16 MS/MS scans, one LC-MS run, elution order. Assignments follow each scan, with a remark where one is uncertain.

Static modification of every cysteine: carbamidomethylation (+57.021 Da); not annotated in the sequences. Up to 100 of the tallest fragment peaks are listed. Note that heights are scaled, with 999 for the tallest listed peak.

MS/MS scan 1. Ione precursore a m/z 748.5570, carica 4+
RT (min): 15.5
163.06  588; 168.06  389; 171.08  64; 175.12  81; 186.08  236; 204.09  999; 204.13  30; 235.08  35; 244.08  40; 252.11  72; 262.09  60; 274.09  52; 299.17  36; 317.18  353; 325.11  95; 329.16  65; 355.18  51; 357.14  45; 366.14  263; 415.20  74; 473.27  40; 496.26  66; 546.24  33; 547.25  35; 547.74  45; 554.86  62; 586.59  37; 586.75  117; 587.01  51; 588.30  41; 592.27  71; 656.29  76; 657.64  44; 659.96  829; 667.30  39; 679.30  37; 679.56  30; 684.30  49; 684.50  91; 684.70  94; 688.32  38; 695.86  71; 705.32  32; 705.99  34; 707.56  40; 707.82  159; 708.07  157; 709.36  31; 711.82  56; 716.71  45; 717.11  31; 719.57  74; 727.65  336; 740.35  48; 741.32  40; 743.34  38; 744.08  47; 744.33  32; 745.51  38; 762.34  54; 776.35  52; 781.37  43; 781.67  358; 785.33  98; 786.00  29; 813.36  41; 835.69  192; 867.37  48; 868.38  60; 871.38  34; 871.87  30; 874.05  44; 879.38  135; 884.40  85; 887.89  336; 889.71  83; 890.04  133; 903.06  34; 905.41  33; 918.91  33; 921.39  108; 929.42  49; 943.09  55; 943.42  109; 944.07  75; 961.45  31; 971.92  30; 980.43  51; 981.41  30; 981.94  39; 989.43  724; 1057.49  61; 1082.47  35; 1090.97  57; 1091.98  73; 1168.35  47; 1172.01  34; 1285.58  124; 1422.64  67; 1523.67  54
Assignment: N(HexNAc2Hex5)HTHGACLVECPSHR, fairly confident, 90%
Backbone bonds with an ion: 8 of 14
Explained peaks: 168.06 is oxonium HexNAc-2H2O, 175.12 is y1, 186.08 is oxonium HexNAc-H2O, 204.09 is oxonium HexNAc, 235.08 is b2-NH3, 252.11 is b2, 366.14 is oxonium HexHexNAc, 496.26 is y4, 592.27 is Y0(3+), 656.29 is y5, 659.96 is Y1(3+), 711.82 is y12(2+), 727.65 is Y2(3+), 762.34 is y13(2+), 781.67 is Y3(3+), 785.33 is y6, 835.69 is Y4(3+), 867.37 is y7-NH3, 884.40 is y7, 887.89 is Y0(2+), 989.43 is Y1(2+), 1090.97 is Y2(2+), 1172.01 is Y3(2+), 1285.58 is y11, 1422.64 is y12, 1523.67 is y13

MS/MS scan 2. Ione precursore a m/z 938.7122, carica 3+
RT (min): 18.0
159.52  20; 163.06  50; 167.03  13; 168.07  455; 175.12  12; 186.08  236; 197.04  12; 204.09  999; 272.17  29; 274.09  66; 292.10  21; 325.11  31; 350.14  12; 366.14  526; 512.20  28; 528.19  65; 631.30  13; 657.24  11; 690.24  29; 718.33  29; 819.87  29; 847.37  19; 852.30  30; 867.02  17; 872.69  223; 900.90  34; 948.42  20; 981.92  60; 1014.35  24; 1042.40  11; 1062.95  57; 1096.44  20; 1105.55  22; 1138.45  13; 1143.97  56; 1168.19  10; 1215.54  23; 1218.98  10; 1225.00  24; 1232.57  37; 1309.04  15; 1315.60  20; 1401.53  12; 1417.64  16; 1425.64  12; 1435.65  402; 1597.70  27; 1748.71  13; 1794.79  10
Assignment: ANVTSENNMPR, glycosylated (about 1582 Da of glycan, composition uncertain), fairly confident, 90%
Explained peaks: 168.07 is oxonium HexNAc-2H2O, 175.12 is y1, 186.08 is oxonium HexNAc-H2O, 204.09 is oxonium HexNAc, 272.17 is y2, 366.14 is oxonium HexHexNAc, 528.19 is oxonium Hex2HexNAc, 631.30 is y5, 718.33 is Y1(2+), 819.87 is Y2(2+), 847.37 is y7, 900.90 is Y3(2+), 948.42 is y8, 981.92 is Y4(2+), 1062.95 is Y5(2+), 1232.57 is Y0, 1435.65 is Y1

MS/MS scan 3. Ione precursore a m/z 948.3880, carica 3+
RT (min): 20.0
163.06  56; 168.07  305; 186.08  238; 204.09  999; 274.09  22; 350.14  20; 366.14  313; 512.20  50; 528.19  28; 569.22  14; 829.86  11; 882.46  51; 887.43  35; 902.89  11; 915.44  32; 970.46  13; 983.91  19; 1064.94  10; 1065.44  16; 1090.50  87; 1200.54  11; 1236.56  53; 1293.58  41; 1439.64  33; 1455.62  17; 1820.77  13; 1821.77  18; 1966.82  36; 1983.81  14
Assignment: not identified

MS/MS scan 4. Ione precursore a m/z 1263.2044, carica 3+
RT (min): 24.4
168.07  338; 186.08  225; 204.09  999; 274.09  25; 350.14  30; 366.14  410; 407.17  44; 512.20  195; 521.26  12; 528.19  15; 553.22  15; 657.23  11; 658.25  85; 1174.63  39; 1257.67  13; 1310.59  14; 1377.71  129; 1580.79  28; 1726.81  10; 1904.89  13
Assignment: none found

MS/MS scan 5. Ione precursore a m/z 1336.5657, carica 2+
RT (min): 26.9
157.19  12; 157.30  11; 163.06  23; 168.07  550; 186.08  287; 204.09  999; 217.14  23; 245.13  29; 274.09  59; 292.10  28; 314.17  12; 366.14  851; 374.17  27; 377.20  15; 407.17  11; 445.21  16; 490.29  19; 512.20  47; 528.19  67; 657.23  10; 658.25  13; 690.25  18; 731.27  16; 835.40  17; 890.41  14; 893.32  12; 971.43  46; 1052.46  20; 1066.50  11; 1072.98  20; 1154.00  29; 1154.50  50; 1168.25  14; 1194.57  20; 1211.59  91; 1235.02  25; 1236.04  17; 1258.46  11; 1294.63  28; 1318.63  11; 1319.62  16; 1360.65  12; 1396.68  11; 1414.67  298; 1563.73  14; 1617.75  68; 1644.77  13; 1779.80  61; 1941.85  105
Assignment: MLEAYNLTEK plus an N-glycan near 1461 Da; its composition is open, fairly confident, 90%
Explained peaks: 168.07 is oxonium HexNAc-2H2O, 186.08 is oxonium HexNAc-H2O, 204.09 is oxonium HexNAc, 217.14 is a2, 245.13 is b2, 314.17 is int LEA, 366.14 is oxonium HexHexNAc, 374.17 is b3, 377.20 is y3, 445.21 is b4, 490.29 is y4, 528.19 is oxonium Hex2HexNAc, 835.40 is b7, 890.41 is Y3(2+), 971.43 is Y4(2+), 1052.46 is Y5(2+), 1211.59 is Y0, 1414.67 is Y1, 1617.75 is Y2, 1779.80 is Y3, 1941.85 is Y4

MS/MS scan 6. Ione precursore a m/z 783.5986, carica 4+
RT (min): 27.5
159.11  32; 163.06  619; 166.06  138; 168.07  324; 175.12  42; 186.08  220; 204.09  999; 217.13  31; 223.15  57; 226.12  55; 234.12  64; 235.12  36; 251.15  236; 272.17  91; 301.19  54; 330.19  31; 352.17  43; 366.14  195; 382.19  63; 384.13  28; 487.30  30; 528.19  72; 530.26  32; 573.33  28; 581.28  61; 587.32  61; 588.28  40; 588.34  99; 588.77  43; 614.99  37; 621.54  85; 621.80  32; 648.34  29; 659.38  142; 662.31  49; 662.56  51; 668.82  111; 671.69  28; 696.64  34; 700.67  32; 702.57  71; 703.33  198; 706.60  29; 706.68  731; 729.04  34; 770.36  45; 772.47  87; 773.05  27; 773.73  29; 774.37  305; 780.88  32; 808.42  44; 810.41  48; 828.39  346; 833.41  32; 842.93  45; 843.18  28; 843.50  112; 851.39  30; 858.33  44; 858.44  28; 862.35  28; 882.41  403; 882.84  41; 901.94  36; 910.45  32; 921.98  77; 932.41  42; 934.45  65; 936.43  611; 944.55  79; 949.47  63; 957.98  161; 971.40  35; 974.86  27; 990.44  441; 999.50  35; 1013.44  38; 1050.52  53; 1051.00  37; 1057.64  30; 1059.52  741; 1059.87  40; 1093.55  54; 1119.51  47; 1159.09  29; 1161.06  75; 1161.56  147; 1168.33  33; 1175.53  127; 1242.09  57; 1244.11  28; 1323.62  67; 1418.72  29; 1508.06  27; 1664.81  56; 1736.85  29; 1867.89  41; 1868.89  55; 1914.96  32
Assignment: IHMDCSN(HexNAc2Hex5)LTALATSKPR, fairly confident, 90%
Backbone bonds with an ion: 12 of 16
Explained peaks: 168.07 is oxonium HexNAc-2H2O, 175.12 is y1, 186.08 is oxonium HexNAc-H2O, 204.09 is oxonium HexNAc, 223.15 is a2, 251.15 is b2, 272.17 is y2, 330.19 is y6(2+), 366.14 is oxonium HexHexNAc, 382.19 is b3, 384.13 is int HMD, 487.30 is y4, 528.19 is oxonium Hex2HexNAc, 530.26 is Y1(4+), 588.34 is y5, 621.54 is Y3(4+), 621.80 is Y3(4+) 13C, 659.38 is y6, 702.57 is Y5(4+), 706.68 is Y1(3+), 772.47 is y7, 774.37 is Y2(3+), 828.39 is Y3(3+), 843.50 is y8, 858.33 is b7, 882.41 is Y4(3+), 936.43 is Y5(3+), 944.55 is y9, 957.98 is Y0(2+), 971.40 is b8, 1057.64 is y10, 1059.52 is Y1(2+), 1161.06 is Y2(2+), 1161.56 is Y2(2+) 13C, 1242.09 is Y3(2+), 1418.72 is y13, 1664.81 is y15, 1914.96 is Y0

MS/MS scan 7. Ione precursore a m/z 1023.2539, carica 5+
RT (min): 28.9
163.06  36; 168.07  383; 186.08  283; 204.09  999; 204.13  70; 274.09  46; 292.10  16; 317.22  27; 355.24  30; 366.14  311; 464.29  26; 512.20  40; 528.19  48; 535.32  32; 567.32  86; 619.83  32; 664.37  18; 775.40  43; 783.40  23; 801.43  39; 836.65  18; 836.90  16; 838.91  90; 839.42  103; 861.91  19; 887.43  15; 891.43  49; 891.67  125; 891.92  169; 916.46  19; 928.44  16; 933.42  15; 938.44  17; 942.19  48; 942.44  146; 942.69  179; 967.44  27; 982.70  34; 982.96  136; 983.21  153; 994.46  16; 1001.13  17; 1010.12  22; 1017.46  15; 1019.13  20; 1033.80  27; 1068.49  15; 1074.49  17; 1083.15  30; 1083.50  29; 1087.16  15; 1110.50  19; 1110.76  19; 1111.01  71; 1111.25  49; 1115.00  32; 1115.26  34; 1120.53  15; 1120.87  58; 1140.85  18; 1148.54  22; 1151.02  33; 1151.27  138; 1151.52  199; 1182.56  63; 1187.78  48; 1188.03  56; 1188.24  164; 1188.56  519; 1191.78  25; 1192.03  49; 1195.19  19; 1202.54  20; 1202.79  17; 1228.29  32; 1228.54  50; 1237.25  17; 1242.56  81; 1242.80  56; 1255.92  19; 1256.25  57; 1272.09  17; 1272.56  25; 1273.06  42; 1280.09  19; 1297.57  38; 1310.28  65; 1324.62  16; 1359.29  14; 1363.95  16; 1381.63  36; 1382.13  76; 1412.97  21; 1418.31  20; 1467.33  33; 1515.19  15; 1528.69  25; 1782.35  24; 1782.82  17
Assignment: VVRPDSELGERPPEDNQSFQYDHEAFLGK with an N-glycan of about 1753 Da, composition not settled, fairly confident, 90%
Explained peaks: 168.07 is oxonium HexNAc-2H2O, 186.08 is oxonium HexNAc-H2O, 204.09 is oxonium HexNAc, 204.13 is y2, 317.22 is y3, 355.24 is b3, 366.14 is oxonium HexHexNAc, 464.29 is y4, 512.20 is oxonium HexHexNAcFuc, 528.19 is oxonium Hex2HexNAc, 535.32 is y5, 567.32 is b5, 619.83 is b11(2+), 664.37 is y6, 783.40 is b7, 801.43 is y7, 838.91 is b15(2+), 839.42 is b15(2+) 13C, 887.43 is b16-NH3(2+), 891.43 is Y1(4+), 891.67 is Y1(4+) 13C, 891.92 is Y1(4+) 13C2, 916.46 is y8, 942.19 is Y2(4+), 942.44 is Y2(4+) 13C, 942.69 is Y2(4+) 13C2, 982.70 is Y3(4+), 982.96 is Y3(4+) 13C, 983.21 is Y3(4+) 13C2, 1120.53 is Y0(3+), 1188.24 is Y1(3+), 1255.92 is Y2(3+), 1256.25 is Y2(3+) 13C, 1280.09 is b22(2+), 1363.95 is Y4(3+)

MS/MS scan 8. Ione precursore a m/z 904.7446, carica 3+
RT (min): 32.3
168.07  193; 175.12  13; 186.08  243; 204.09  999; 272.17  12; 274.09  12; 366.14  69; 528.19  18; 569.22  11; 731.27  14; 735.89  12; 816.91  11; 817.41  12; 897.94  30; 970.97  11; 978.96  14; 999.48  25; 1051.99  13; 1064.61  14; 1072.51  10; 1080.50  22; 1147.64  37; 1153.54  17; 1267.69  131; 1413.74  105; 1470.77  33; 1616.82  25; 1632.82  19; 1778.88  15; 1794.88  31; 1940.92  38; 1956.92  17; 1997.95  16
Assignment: none found

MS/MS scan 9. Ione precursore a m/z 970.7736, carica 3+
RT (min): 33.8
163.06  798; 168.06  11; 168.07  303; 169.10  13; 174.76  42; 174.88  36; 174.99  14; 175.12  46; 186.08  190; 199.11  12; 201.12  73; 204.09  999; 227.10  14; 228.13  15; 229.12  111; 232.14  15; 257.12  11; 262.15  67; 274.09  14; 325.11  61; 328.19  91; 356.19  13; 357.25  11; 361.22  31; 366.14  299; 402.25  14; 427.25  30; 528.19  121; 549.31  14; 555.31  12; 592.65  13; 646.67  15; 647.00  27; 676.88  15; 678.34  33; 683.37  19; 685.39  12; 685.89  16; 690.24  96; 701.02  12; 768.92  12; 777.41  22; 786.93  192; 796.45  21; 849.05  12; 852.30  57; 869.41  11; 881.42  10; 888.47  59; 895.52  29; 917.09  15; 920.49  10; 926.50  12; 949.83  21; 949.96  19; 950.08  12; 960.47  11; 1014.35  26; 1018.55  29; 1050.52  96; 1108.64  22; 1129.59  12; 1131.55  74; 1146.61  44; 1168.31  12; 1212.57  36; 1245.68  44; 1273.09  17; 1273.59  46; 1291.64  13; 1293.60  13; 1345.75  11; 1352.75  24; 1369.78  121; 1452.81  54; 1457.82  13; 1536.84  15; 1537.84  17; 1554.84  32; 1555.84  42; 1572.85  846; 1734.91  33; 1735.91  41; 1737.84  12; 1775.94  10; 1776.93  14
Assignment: DLVVQQLVN(HexNAc2Hex7)VSR, fairly confident, 90%
Backbone bonds with an ion: 10 of 11
Explained peaks: 168.07 is oxonium HexNAc-2H2O, 175.12 is y1, 186.08 is oxonium HexNAc-H2O, 201.12 is a2, 204.09 is oxonium HexNAc, 228.13 is int VQ, 229.12 is b2, 257.12 is int QQ, 262.15 is y2, 328.19 is b3, 356.19 is int VQQ, 361.22 is y3, 366.14 is oxonium HexHexNAc, 427.25 is b4, 528.19 is oxonium Hex2HexNAc, 555.31 is b5, 592.65 is Y2(3+), 646.67 is Y3(3+), 647.00 is Y3(3+) 13C, 683.37 is b6, 685.39 is Y0(2+), 685.89 is Y0(2+) 13C, 786.93 is Y1(2+), 796.45 is b7, 888.47 is Y2(2+), 895.52 is b8, 926.50 is y8-NH3, 1050.52 is Y4(2+), 1108.64 is b10, 1131.55 is Y5(2+), 1369.78 is Y0, 1572.85 is Y1, 1775.94 is Y2, 1776.93 is Y2 13C

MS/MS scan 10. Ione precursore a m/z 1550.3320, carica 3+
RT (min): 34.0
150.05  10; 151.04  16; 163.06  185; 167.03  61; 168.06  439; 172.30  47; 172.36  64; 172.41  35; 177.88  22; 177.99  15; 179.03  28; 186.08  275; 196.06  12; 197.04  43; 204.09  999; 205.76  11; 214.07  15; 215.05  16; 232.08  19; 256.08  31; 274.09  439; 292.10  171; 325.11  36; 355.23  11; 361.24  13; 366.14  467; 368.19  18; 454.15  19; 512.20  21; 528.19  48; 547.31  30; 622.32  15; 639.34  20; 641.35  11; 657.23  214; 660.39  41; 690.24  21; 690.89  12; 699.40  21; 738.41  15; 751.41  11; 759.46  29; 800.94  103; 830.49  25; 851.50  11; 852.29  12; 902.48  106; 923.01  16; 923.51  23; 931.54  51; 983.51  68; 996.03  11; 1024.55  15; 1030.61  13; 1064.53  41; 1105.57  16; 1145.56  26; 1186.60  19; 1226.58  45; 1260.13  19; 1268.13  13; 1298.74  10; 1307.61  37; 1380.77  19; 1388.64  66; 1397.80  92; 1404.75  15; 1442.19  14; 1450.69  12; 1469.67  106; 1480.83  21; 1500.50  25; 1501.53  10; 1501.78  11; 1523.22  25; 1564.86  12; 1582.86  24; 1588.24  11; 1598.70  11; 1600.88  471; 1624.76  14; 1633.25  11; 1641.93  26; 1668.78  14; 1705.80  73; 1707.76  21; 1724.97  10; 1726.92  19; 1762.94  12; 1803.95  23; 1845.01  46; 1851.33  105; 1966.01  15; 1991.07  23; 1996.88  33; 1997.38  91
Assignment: VPGN(HexNAc7Hex5Fuc1NeuAc3)VTAVLGETLK, fairly confident, 90%
Backbone bonds with an ion: 7 of 13
Explained peaks: 168.06 is oxonium HexNAc-2H2O, 186.08 is oxonium HexNAc-H2O, 204.09 is oxonium HexNAc, 274.09 is oxonium NeuAc-H2O, 292.10 is oxonium NeuAc, 361.24 is y3, 366.14 is oxonium HexHexNAc, 368.19 is b4, 512.20 is oxonium HexHexNAcFuc, 528.19 is oxonium Hex2HexNAc, 547.31 is y5, 622.32 is b7-NH3, 639.34 is b7, 641.35 is y13-NH3(2+), 657.23 is oxonium HexHexNAcNeuAc, 660.39 is y6, 699.40 is Y0(2+), 738.41 is b8, 759.46 is y7, 800.94 is Y1(2+), 830.49 is y8, 851.50 is b9, 902.48 is Y2(2+), 931.54 is y9, 983.51 is Y3(2+), 1030.61 is y10, 1064.53 is Y4(2+), 1145.56 is Y5(2+), 1397.80 is Y0, 1600.88 is Y1, 1803.95 is Y2, 1966.01 is Y3

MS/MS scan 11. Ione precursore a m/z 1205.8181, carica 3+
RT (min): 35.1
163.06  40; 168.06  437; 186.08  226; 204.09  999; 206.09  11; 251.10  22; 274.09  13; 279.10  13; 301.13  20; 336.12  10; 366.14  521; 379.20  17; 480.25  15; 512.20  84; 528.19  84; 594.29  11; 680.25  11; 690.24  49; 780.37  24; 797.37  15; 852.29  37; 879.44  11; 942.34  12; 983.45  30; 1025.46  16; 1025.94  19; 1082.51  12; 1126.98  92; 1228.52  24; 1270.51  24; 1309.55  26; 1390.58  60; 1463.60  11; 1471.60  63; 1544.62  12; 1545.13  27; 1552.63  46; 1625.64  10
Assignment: DYGSQEDFTQVWN(HexNAc3Hex5Fuc1)TTMK, fairly confident, 90%
Backbone bonds with an ion: 9 of 16
Explained peaks: 168.06 is oxonium HexNAc-2H2O, 186.08 is oxonium HexNAc-H2O, 204.09 is oxonium HexNAc, 251.10 is a2, 279.10 is b2, 301.13 is int WN, 336.12 is b3, 366.14 is oxonium HexHexNAc, 379.20 is y3, 480.25 is y4, 512.20 is oxonium HexHexNAcFuc, 528.19 is oxonium Hex2HexNAc, 594.29 is y5, 680.25 is b6, 780.37 is y6, 879.44 is y7, 942.34 is b8, 1126.98 is Y1(2+), 1228.52 is Y2(2+), 1270.51 is b11, 1309.55 is Y3(2+), 1390.58 is Y4(2+), 1471.60 is Y5(2+), 1552.63 is b13-H2O

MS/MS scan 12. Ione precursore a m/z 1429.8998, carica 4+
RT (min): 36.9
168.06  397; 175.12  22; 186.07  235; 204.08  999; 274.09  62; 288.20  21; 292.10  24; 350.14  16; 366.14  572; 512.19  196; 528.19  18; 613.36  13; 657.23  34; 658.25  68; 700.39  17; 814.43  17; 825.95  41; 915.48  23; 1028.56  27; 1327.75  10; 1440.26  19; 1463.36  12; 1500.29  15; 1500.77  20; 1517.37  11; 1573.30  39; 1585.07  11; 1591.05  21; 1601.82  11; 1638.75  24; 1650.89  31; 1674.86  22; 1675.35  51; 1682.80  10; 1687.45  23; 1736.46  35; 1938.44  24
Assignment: RSNYTPITNVPPEVTVLTNSPVELR carrying about 2920 Da of N-glycan of unsettled composition, fairly confident, 90%
Explained peaks: 168.06 is oxonium HexNAc-2H2O, 175.12 is y1, 186.07 is oxonium HexNAc-H2O, 204.08 is oxonium HexNAc, 274.09 is oxonium NeuAc-H2O, 288.20 is y2, 292.10 is oxonium NeuAc, 366.14 is oxonium HexHexNAc, 512.19 is oxonium HexHexNAcFuc, 528.19 is oxonium Hex2HexNAc, 613.36 is y5, 657.23 is oxonium HexHexNAcNeuAc, 700.39 is y6, 814.43 is y7, 825.95 is y15(2+), 915.48 is y8, 1028.56 is y9, 1327.75 is y12, 1573.30 is Y1+Fuc(2+), 1601.82 is Y2(2+), 1650.89 is y15

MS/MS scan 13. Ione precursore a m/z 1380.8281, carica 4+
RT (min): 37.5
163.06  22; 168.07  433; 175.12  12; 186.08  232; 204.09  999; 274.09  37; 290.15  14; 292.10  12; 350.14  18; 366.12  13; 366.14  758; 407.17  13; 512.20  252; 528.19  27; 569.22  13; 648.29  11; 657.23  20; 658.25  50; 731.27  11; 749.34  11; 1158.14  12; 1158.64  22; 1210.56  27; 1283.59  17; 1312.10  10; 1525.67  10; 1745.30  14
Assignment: unassigned

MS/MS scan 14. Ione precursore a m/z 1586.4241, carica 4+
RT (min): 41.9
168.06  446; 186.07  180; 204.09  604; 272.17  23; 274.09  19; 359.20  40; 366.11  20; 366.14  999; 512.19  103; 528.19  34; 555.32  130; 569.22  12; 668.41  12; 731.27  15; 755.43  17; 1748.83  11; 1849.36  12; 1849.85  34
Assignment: unknown

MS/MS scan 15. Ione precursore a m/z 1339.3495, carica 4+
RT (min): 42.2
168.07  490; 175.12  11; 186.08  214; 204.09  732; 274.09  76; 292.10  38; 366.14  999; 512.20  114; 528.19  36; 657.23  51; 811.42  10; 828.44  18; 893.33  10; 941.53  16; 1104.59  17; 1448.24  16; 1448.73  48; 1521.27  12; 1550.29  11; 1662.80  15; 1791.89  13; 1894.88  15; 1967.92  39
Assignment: unassigned

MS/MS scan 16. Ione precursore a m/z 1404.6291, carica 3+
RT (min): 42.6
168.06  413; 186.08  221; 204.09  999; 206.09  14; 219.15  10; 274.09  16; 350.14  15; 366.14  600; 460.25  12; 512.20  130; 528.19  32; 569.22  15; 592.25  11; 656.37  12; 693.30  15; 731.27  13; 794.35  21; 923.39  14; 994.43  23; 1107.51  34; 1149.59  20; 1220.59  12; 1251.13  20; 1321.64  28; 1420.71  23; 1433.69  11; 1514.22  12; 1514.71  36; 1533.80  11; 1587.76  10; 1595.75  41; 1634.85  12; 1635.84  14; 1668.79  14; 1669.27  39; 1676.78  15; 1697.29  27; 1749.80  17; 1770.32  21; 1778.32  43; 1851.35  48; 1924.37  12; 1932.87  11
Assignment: no reliable match

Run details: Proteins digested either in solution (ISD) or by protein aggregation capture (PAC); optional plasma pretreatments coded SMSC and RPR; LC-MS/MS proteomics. Digestion of the proteins employed trypsin. Which fragmentation method? HCD.